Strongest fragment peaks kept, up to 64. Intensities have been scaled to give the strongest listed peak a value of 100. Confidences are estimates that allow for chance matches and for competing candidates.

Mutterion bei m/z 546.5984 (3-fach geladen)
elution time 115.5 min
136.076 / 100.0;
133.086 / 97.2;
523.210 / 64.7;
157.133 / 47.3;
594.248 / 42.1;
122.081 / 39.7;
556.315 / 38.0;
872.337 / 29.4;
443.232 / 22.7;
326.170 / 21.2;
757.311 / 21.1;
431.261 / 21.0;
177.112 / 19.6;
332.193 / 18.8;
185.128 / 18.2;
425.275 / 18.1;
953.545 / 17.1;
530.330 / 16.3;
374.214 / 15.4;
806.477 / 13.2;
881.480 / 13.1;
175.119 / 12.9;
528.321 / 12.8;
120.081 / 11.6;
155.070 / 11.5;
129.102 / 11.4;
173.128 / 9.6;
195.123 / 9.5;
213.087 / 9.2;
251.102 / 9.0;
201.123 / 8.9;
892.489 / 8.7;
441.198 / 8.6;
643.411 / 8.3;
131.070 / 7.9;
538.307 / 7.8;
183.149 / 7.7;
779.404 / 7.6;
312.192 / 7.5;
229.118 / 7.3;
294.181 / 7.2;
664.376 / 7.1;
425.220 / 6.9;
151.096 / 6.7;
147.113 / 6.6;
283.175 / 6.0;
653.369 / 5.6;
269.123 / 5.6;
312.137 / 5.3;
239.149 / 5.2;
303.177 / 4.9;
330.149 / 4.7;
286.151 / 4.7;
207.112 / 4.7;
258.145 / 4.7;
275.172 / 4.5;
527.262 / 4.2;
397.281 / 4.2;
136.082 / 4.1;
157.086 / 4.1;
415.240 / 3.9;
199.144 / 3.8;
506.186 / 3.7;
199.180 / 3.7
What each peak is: immonium Y at 136.076, y1 at 175.119, int ID-CO at 201.123, int ID at 229.118, y2-NH3 at 286.151, int PTL-H2O at 294.181, y2 at 303.177, b3-H2O at 312.137, int PTL at 312.192, int PID at 326.170, b3 at 330.149, y3 at 374.214, a4 at 415.240, b4-H2O at 425.220, int PTLL at 425.275, b4 at 443.232, y4-NH3 at 506.186, y4 at 523.210, a5 at 528.321, b5-H2O at 538.307, b5 at 556.315, y5 at 594.248, b6 at 653.369, y6 at 757.311, y7 at 872.337, b8 at 881.480
Top candidate: MPTLLPIDYAC[Methylthio]AQR
Probability: 0.99
PTMs: methylthio (MMTS) blocking on C11
Molecular formula: C71H116N18O20S3
Calculated monoisotopic mass: 1636.7775 Da
Precursor mass error: -2.5 ppm
Bond coverage: 11 of 13

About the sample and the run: The sample analysed here came from Marchantia polymorpha. Proteolytic enzyme: trypsin. How were the spectra acquired? On Orbitrap Exploris 480, using HCD.